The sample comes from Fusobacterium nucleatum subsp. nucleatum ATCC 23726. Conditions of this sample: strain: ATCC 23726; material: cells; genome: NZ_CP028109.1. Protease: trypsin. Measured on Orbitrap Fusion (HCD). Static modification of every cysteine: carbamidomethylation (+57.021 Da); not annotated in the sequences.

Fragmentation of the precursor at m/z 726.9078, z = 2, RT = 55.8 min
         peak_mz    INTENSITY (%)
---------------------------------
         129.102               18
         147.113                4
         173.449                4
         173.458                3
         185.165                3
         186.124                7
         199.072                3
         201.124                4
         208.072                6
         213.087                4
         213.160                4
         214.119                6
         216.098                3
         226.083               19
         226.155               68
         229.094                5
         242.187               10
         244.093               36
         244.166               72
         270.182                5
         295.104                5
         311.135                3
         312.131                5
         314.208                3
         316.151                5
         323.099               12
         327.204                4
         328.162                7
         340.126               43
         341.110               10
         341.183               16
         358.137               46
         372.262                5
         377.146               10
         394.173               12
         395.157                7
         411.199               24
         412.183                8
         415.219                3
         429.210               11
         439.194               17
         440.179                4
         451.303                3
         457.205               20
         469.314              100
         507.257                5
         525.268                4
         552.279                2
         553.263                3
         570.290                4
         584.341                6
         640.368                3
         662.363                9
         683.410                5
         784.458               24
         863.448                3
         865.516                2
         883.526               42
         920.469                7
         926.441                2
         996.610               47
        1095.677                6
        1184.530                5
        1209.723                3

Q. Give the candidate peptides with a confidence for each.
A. ENNVIVTVDPKPK (very strong, 99%)

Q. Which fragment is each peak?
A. 469.314 [y4+], 244.166 [y2+], 226.155 [y2-H2O+], 996.610 [y9+], 358.137 [b3+], 340.126 [b3-H2O+], 883.526 [y8+], 244.093 [b2+], 784.458 [y7+], 457.205 [b4+], 226.083 [b2-H2O+], 129.102 [y1-H2O+], 439.194 [b4-H2O+], 341.183 [internal-DPK], 429.210 [a4+], 341.110 [b3-NH3+], 186.124 [internal-NV-CO], 328.162 [internal-NNV], 1095.677 [y10+], 584.341 [y5+], 214.119 [internal-NV], 229.094 [internal-NN], 316.151 [internal-TVD], 372.262 [y3+], 683.410 [y6+], 213.160 [internal-VI], 570.290 [b5+], 213.087 [internal-DP], 147.113 [y1+], 201.124 [internal-VT], 440.179 [b4-NH3+], 327.204 [internal-NVI], 553.263 [b5-NH3+], 185.165 [internal-VI-CO], 415.219 [internal-VTVD], 1209.723 [y11+], 451.303 [y4-H2O+], 314.208 [internal-IVT], 216.098 [a2+], 865.516 [y8-H2O+], 552.279 [b5-H2O+]

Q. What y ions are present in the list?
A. y1, y2, y3, y4, y5, y6, y7, y8, y9, y10 and y11.

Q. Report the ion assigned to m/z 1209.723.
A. Assignment for m/z 1209.723: y11+, i.e. the last 11 residues (NVIVTVDPKPK), charge 1+.